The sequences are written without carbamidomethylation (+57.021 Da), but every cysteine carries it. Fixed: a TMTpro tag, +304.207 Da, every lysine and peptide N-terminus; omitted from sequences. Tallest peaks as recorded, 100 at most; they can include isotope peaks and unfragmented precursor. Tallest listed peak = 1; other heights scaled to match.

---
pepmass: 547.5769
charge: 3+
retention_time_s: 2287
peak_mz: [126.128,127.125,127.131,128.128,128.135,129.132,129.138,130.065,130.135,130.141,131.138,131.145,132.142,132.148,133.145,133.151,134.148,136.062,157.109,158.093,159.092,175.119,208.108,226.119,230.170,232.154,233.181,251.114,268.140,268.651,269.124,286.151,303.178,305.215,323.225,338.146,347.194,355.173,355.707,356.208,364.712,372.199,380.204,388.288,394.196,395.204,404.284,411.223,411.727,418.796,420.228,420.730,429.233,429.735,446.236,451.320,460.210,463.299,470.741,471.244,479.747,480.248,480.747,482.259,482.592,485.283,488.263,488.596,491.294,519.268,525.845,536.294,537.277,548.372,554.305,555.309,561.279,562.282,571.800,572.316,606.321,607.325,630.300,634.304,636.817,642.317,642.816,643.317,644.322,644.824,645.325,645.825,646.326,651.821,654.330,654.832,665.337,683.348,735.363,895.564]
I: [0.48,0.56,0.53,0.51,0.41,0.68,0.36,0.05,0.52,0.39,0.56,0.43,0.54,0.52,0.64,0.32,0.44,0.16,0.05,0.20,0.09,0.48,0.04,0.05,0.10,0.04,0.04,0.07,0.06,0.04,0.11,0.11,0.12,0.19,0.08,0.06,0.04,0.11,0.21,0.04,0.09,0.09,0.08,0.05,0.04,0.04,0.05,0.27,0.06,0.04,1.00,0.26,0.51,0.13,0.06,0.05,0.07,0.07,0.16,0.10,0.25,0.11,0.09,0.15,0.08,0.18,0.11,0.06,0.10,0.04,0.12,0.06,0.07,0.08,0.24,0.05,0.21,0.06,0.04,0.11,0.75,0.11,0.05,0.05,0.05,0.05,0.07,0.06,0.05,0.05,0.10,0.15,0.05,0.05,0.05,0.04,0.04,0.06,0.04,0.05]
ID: WDERS[Phospho]LS[Phospho]QR (very strong)
Elemental formula: C57[13C]7H104N18[15N]2O26P2
Calculated monoisotopic mass: 1639.7081 Da
Matched intensity: 59%
Cleavages seen: 6 of 8
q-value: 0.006
From protein: NK-tumor recognition protein (Nktr, P30415)
Measured neutral mass: 1639.709 Da
Residues whose order the peaks leave open: S5-S7
Peak annotations: y1 175.12, y2 303.18, b1 491.29, b2 606.32, b3 735.36, b4^2 446.24, y1-18 157.11, y1-17 158.09, y2-17 286.15, y3-98 372.20, y4-98 485.28, a1 463.30, imm W 159.09, cleaved tag 305.22, reporter ion 126.13, reporter ion 127.13, reporter ion 127.13, reporter ion 128.13, reporter ion 128.14, reporter ion 129.13, reporter ion 129.14, reporter ion 130.14, reporter ion 130.14, reporter ion 131.14, reporter ion 131.15, reporter ion 132.14, reporter ion 132.15, reporter ion 133.15, reporter ion 133.15, reporter ion 134.15, b2 13C 607.33

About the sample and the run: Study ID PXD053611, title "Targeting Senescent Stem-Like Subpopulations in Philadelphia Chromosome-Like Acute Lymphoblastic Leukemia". The sample derives from Mus musculus. Enzyme used for proteolysis: trypsin. MS instrument: Q Exactive HF | fragmentation: HCD.